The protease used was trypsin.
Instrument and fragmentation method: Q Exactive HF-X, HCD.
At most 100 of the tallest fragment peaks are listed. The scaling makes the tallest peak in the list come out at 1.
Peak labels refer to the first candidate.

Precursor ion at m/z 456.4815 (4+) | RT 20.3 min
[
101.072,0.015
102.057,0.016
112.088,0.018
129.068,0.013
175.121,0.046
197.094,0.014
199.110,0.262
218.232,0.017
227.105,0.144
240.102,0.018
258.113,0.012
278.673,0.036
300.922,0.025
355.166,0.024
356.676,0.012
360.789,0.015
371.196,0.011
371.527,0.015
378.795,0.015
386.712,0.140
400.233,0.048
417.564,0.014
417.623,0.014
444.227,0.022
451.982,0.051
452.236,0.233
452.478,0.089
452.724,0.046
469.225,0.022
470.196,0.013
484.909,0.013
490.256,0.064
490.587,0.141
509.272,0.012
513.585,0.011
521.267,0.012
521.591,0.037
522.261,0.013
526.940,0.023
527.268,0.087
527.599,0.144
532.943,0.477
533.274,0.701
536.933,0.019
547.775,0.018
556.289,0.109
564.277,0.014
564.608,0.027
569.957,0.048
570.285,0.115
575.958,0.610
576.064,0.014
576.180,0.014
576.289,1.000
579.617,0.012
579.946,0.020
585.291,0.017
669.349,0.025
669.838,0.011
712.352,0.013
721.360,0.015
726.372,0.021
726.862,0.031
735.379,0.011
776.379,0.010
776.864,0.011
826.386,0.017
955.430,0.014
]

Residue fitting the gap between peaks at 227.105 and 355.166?
The difference is 128.061, which corresponds to glutamine (Q), residue mass 128.059.

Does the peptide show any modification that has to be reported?
No, there is none to report.

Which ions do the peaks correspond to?
576.289 = y14+++ isotope | 533.274 = y13+++ isotope | 575.958 = y14+++ | 532.943 = y13+++ | 199.110 = a2 | 452.236 = y11+++ | 227.105 = b2 | 386.712 = y6++ | 556.289 = y9++ | 490.256 = y12+++ | 451.982 = precursor-H2O++++ | 400.233 = y3 | 175.121 = y1 | 278.673 = y4++ | 669.349 = y11-NH3++ | 355.166 = b3 | 726.372 = y12-NH3++ | 547.775 = y9-NH3++ | 112.088 = imm. R-NH3 | 240.102 = internal EQ-H2O | 102.057 = imm. E | 101.072 = imm. Q | 371.527 = y9+++ isotope | 712.352 = b6 | 356.676 = b6++ | 258.113 = internal EQ | 371.196 = y9+++

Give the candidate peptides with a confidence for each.
PEQNSRPQNSERPQR, 0.90